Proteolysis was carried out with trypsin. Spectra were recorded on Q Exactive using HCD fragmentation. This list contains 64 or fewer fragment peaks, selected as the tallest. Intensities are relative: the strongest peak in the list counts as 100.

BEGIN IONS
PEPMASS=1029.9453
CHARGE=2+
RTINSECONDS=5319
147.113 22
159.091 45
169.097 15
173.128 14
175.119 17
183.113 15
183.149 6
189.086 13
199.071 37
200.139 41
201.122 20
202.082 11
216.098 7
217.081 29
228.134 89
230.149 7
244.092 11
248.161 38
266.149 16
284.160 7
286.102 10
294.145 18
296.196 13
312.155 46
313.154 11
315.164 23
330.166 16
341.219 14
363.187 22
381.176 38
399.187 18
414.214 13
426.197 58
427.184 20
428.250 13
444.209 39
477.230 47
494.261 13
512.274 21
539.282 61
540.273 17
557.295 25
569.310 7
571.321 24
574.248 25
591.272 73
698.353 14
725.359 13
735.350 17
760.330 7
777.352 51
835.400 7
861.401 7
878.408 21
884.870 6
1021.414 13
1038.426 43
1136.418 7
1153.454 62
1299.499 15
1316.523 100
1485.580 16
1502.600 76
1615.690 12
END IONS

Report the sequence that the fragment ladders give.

Given a precursor m/z of 1029.9453 and a charge of 2+, the neutral mass equals 2057.876 Da.

y ladder from the C-terminus, baseline water + proton = 19.018:
y1 147.113: +128.095 = K
y2 248.161: +101.048 = T
y3 363.187: +115.026 = D
y4 477.230: +114.043 = N
y5 591.272: +114.042 = N
y6 777.352: +186.080 = W
y7 878.408: +101.056 = T
y8 1038.426: +160.018 = C(+57.02)
y9 1153.454: +115.028 = D
y10 1316.523: +163.069 = Y
y11 1502.600: +186.077 = W
y12 1615.690: +113.090 = L/I
From the final y ion to the whole peptide (MH+): 443.19 = a gap, not read here

b series, N-terminal end first, starting from the mass of a proton (1.007):
b2 217.081: +216.074 = maybe D + T, or E + S; order not shown
b3 330.166: +113.085 = L/I
b4 444.209: +114.043 = N
b5 557.295: +113.086 = L/I

These steps get as far as [216.074 Da]LNLWYDC[Carbamidomethyl]TWNNDTK, leaving the gaps open. L = Leu or Ile.

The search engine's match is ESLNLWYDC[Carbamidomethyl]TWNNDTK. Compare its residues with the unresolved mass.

The gap of 216.074 is ES, calculated 216.075.
Peptide mass: 2057.879 Da (calculated).

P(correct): 99%
Explained peaks: 147.113: y1+ | 159.091: imm. W | 173.128: int. SL-CO | 183.113: int. SL-H2O | 189.086: a2+ | 199.071: b2-H2O+ | 200.139: int. LN-CO | 201.122: int. SL | 217.081: b2+ | 228.134: int. LN | 230.149: y2-H2O+ | 248.161: y2+ | 312.155: b3-H2O+ | 315.164: int. SLN | 330.166: b3+ | 341.219: int. LNL | 363.187: y3+ | 414.214: int. NLW | 426.197: b4-H2O+ | 427.184: b4-NH3+ | 428.250: int. SLNL | 444.209: b4+ | 477.230: y4+ | 539.282: b5-H2O+ | 540.273: b5-NH3+ | 557.295: b5+ | 574.248: y5-NH3+ | 591.272: y5+ | 725.359: b6-H2O+ | 760.330: y6-NH3+ | 777.352: y6+ | 878.408: y7+ | 1038.426: y8+ | 1136.418: y9-NH3+ | 1153.454: y9+ | 1299.499: y10-NH3+ | 1316.523: y10+ | 1485.580: y11-NH3+ | 1502.600: y11+ | 1615.690: y12+